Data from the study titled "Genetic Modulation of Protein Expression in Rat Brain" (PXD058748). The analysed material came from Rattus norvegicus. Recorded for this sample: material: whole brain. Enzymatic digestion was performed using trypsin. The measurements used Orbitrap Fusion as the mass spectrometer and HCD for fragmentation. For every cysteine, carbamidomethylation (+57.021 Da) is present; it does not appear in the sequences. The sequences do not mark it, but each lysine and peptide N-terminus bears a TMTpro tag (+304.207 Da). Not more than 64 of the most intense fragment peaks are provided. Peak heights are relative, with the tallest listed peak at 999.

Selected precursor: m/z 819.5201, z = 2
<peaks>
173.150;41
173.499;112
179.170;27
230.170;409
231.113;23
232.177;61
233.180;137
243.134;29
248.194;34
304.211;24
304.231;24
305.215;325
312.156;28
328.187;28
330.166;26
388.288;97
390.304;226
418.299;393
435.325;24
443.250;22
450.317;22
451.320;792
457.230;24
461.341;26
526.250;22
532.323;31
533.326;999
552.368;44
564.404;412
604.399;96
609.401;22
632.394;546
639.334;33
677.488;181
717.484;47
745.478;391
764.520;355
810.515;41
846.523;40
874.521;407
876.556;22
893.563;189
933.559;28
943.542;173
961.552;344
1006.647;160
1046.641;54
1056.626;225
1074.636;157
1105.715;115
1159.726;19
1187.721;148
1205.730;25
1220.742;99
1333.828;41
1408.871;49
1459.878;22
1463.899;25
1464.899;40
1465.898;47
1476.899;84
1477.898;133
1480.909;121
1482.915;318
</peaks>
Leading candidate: LDVLESLLK
Match probability: 99%
Close rivals: none found
PTMs: only the fixed ones
Calculated monoisotopic mass: 1637.0261 Da
Backbone bonds with an ion: 8 of 8
Peak assignments:
451.32 → y1+
564.40 → y2+
677.49 → y3+
764.52 → y4+
893.56 → y5+
1006.65 → y6+
1105.72 → y7+
1220.74 → y8+
418.30 → b1+
533.33 → b2+
632.39 → b3+
745.48 → b4+
874.52 → b5+
961.55 → b6+
1074.64 → b7+
1187.72 → b8+
943.54 → b6-H2O+
1056.63 → b7-H2O+
390.30 → a1+
604.40 → a3+
717.48 → a4+
846.52 → a5+
933.56 → a6+
1046.64 → a7+
1159.73 → a8+
810.52 → precursor-H2O++
243.13 → internal-LE
312.16 → internal-LES-H2O
328.19 → internal-DVL
330.17 → internal-LES
443.25 → internal-LESL
457.23 → internal-DVLE
305.22 → tag ion